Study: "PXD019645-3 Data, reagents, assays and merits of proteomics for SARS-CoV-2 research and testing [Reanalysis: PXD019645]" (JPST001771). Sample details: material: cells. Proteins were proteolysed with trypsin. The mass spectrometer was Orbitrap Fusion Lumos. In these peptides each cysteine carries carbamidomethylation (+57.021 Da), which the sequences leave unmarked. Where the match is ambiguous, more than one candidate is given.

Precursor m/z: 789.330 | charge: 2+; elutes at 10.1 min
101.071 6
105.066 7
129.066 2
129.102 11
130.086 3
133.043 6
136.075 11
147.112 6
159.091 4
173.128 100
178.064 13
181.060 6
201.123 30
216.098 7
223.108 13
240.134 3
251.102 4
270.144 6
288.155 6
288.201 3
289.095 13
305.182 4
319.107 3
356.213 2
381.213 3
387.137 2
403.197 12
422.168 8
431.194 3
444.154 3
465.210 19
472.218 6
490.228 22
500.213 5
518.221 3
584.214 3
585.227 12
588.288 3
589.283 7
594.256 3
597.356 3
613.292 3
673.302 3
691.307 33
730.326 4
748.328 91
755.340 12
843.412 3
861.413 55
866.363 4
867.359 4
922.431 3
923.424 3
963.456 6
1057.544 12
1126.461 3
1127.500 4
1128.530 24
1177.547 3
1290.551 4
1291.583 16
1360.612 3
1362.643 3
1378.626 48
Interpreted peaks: y1 = 147.112, y3 = 422.168, y4 = 585.227, y6 = 755.340, b2 = 289.095, y1-H2O = 129.102, y1-NH3 = 130.086, y7-NH3 = 866.363, a1 = 133.043, Imm-Q = 101.071, Imm-Y = 136.075, Imm-W = 159.091
Best candidate: CQYGWQGLYCDK, probability 90%
Chemical formula: C69H96N18O21S2
Calculated mass: 1576.6439 Da
Residues the ladder does not order: C1-Q2, Y3-Q6, G7-L8, C10-D11